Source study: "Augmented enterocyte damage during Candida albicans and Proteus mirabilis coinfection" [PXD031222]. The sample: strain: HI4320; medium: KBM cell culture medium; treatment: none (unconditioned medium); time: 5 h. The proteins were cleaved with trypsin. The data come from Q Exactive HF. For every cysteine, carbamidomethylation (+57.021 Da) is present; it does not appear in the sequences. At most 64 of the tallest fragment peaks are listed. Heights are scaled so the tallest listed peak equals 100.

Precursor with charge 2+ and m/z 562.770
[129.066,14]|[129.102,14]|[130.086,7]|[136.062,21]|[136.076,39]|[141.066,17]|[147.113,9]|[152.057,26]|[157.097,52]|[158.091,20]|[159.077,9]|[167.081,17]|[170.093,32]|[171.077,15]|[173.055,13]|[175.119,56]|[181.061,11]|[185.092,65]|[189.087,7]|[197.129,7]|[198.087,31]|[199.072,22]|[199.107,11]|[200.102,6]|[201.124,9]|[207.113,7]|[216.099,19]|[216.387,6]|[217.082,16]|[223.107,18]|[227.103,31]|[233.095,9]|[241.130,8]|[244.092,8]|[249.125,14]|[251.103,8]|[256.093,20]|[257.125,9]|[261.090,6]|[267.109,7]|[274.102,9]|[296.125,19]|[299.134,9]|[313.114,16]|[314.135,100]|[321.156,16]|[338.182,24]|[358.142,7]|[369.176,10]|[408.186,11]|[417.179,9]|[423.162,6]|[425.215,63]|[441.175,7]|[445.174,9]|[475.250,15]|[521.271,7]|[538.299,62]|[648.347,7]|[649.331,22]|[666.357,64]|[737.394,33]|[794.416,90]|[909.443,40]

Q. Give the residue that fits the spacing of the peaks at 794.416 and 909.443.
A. They sit 115.027 apart, and that matches aspartate (D) (residue mass 115.027).

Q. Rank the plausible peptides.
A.
1. GGTDGAQLSYR (almost certain)

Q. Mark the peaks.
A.
  129.066 int. GA
  136.076 imm Y
  141.066 int. GT-H2O
  158.091 y1-NH3
  159.077 int. GT
  173.055 int. DG
  175.119 y1
  189.087 int. TD-CO
  198.087 b3-H2O
  199.072 int. TD-H2O
  200.102 int. AQ
  201.124 int. LS
  216.099 b3
  217.082 int. TD
  223.107 int. SY-CO
  244.092 int. DGA
  251.103 int. SY
  256.093 int. GTD-H2O
  257.125 int. GAQ
  274.102 int. GTD
  313.114 b4-H2O
  321.156 y2-NH3
  338.182 y2
  408.186 y3-NH3
  425.215 y3
  441.175 b6-H2O
  521.271 y4-NH3
  538.299 y4
  648.347 y5-H2O
  649.331 y5-NH3
  666.357 y5
  737.394 y6
  794.416 y7
  909.443 y8

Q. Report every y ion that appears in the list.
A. y1, y2, y3, y4, y5, y6, y7 and y8.

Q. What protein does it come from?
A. Tripeptide aminopeptidase (I3679_009910, A0ABD5LWR0, Proteus mirabilis), residues 61 to 71.

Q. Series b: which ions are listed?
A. b3.